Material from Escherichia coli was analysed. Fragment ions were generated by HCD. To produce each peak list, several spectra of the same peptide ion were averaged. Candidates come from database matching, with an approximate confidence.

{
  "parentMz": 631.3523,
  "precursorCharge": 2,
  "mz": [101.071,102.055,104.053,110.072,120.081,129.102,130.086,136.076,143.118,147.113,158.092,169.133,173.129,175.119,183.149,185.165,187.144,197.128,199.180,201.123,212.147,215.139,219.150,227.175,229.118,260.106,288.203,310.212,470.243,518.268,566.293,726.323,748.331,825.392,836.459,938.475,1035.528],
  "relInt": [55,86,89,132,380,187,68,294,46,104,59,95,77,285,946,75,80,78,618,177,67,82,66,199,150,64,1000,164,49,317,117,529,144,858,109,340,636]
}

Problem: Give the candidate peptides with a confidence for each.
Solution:
1) ILPLVC[+57.0215]YDLR [high, 99%]

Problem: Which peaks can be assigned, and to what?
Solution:
y1 175.119
y2 288.203
y4 566.293
y5 726.323
y6 825.392
y7 938.475
y8 1035.528
y8(2+) 518.268
b2 227.175
y1-NH3 158.092
a2 199.180
int DL-CO 201.123
int DL 229.118
int VC[+57.0215] 260.106
int PLV 310.212
int PLVC[+57.0215] 470.243
int PLVC[+57.0215]YD 748.331
Y immonium 136.076

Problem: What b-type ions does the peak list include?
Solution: b2.

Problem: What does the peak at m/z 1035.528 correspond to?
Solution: That's y8 at m/z 1035.528, in other words the last 8 residues (PLVCYDLR), charge 1+.